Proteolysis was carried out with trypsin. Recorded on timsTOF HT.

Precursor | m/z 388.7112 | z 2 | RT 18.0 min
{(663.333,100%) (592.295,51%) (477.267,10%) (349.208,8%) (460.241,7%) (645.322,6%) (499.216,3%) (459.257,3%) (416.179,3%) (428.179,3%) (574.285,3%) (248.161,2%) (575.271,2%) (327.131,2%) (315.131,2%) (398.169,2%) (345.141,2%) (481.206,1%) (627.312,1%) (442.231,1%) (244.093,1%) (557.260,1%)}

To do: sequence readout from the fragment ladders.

With a charge of 2+, the precursor at m/z 388.7112 amounts to 775.408 Da as a neutral molecule.

y ions, from the C-terminus, starting at water plus a proton (19.018):
y2 248.161: +229.143 = a gap consistent with K + T
y3 349.208: +101.047 = T
y4 477.267: +128.059 = Q
y5 592.295: +115.028 = D
y6 663.333: +71.038 = A
Last y -> MH+ (whole peptide): 113.08 = L/I

That gives LADQT[229.143]; these steps do not settle the rest. L = Leu or Ile.

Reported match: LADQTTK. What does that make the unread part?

229.143 = TK (calculated 229.143)
Whole peptide: calculated 775.408 Da, measured 775.408.

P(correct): 0.99
Matched peaks: 248.16 y_2; 349.21 y_3; 477.27 y_4; 592.30 y_5; 663.33 y_6; 459.26 y_4-H2O; 460.24 y_4-NH3; 574.29 y_5-H2O; 575.27 y_5-NH3; 645.32 y_6-H2O; 244.09 internal DQ; 315.13 internal ADQ; 327.13 internal DQT-H2O; 345.14 internal DQT; 416.18 internal ADQT